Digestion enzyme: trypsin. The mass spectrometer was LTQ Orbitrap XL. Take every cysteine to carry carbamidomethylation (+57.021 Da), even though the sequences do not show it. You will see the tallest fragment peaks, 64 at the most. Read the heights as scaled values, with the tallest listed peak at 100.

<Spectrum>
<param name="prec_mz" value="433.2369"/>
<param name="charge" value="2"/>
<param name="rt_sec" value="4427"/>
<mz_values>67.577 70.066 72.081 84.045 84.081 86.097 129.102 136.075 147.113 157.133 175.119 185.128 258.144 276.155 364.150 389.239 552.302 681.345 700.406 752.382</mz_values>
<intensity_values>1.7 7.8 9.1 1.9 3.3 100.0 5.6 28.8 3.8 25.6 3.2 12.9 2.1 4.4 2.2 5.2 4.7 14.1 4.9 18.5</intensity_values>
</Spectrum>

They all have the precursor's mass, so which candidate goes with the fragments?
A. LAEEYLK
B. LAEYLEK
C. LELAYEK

(B)

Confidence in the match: almost certain
Fragment matches: 147.113: y1, 276.155: y2, 389.239: y3, 552.302: y4, 681.345: y5, 752.382: y6, 185.128: b2, 129.102: y1-18, 258.144: y2-18, 157.133: a2, 364.150: int(AEY), 84.045: imm(E-18), 84.081: imm(K-17), 86.097: imm(L/I), 136.075: imm(Y)